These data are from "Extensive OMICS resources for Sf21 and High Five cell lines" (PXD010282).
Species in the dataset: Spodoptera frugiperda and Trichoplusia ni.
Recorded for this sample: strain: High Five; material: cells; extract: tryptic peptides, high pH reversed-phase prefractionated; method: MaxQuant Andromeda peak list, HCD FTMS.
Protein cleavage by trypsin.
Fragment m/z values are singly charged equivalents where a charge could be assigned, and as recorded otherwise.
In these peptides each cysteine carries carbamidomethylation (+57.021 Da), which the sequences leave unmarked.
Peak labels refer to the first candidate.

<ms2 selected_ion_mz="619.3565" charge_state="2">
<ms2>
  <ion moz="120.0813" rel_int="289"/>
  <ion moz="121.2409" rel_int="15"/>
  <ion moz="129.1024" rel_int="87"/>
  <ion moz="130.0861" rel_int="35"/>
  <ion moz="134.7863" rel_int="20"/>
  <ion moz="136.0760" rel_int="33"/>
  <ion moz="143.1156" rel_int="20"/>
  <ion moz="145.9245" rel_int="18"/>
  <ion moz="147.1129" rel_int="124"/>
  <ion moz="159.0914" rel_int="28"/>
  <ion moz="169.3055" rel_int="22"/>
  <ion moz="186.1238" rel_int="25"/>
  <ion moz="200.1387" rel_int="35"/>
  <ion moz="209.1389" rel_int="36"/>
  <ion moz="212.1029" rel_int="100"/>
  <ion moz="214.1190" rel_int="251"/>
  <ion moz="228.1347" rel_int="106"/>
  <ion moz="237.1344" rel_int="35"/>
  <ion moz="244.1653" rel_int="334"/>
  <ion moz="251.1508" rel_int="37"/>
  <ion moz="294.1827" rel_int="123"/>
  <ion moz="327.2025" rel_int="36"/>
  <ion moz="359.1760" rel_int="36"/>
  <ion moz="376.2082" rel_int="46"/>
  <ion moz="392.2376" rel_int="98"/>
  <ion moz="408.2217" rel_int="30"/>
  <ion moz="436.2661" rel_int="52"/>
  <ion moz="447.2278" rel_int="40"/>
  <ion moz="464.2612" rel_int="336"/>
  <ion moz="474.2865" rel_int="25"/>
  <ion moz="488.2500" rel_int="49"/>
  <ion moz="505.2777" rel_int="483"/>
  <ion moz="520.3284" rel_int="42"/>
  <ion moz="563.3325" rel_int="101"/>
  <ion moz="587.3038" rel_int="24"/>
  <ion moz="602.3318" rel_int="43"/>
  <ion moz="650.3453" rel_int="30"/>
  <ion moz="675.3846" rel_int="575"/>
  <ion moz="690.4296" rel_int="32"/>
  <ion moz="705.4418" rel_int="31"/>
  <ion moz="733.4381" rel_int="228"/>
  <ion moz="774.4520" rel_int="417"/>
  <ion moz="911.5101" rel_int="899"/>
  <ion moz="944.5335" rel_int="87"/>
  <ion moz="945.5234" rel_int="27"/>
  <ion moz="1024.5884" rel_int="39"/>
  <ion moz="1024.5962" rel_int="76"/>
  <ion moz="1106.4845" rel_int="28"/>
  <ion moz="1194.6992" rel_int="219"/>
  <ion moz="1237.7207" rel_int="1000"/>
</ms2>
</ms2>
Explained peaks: 147.1129 [y1 +K]; 294.1827 [y2 +F]; 408.2217 [y3 +N]; 505.2777 [y4 +P]; 675.3846 [y6 +GL]; 774.4520 [y7 +V]; 911.5101 [y8 +H]; 1024.5962 [y9 +L]; 214.1190 [b2 +(carb)-GI]; 327.2025 [b3 +L]; 464.2612 [b4 +H]; 563.3325 [b5 +V]; 733.4381 [b7 +GL]; 944.5335 [b9 +PN]; 129.1024 [y1-18]; 130.0861 [y1-17]; 488.2500 [y4-17]; 186.1238 [a2]; 436.2661 [a4]; 705.4418 [a7]; 209.1389 [int. HV-28]; 212.1029 [int. PN]; 237.1344 [int. HV]; 251.1508 [int. LH]; 120.0813 [Imm-F]
Putative IDs:
1. (carb)-GILHVGLPNFK - 85%
2. none of these - 15%
Mods: carbamylation on the N-terminus
Formula: C58H92N16O14
Precursor error: +0.4 ppm
Intensity explained: 66%
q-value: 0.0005
From protein: Pre-rRNA-processing protein TSR1 homolog (LOC113502382, A0A7E5WGA3)
Location: 118-128
Species: Trichoplusia ni